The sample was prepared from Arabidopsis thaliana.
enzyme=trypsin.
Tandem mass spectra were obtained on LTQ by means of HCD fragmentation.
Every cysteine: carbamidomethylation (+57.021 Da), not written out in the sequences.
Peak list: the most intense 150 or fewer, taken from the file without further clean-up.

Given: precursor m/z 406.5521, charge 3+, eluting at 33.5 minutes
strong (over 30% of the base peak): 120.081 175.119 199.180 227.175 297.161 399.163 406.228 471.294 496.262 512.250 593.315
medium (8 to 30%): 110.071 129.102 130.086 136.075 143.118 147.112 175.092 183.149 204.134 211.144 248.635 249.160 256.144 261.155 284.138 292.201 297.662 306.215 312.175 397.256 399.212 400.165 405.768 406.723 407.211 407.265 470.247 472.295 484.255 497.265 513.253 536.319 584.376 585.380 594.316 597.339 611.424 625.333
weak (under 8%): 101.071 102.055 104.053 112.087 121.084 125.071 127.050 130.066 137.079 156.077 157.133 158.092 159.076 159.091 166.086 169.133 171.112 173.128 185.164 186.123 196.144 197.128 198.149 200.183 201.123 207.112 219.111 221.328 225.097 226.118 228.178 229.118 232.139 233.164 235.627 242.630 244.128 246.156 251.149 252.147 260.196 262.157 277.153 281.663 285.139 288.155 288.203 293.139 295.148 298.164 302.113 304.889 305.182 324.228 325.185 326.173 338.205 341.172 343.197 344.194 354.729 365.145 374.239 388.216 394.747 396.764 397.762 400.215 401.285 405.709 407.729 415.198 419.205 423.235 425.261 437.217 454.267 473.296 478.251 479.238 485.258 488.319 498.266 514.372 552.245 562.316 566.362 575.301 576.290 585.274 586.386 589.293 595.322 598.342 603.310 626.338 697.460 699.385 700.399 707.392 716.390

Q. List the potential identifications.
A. PWDILPPSHR
Chance of being right: 0.99

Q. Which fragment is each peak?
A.
mz,ion
110.071,immonium H
112.087,immonium R-NH3
158.092,y1-NH3
159.091,immonium W
175.119,y1
183.149,int(LP-CO)
199.180,int(IL-CO)
200.183,int(IL-CO) iso1
201.123,int(DI-CO)
211.144,int(LP)
225.097,int(SH)
227.175,int(IL)
228.178,int(IL) iso1
229.118,int(DI)
248.635,y4(2+)
256.144,a2
284.138,b2
285.139,b2 iso1
288.155,y5-H2O(2+)
295.148,y2-NH3
297.161,y5(2+)
297.662,y5(2+) iso1
298.164,y5(2+) iso2
302.113,int(WD)
312.175,y2
324.228,int(ILP)
399.163,b3
399.212,y3
400.165,b3 iso1
400.215,y3 iso1
415.198,int(WDI)
419.205,int(PPSH)
478.251,y4-H2O
479.238,y4-NH3
484.255,a4
485.258,a4 iso1
496.262,y4
497.265,y4 iso1
498.266,y4 iso2
512.250,b4
513.253,b4 iso1
575.301,y5-H2O
576.290,y5-NH3
593.315,y5
594.316,y5 iso1
595.322,y5 iso2
597.339,a5
598.342,a5 iso1
625.333,b5
626.338,b5 iso1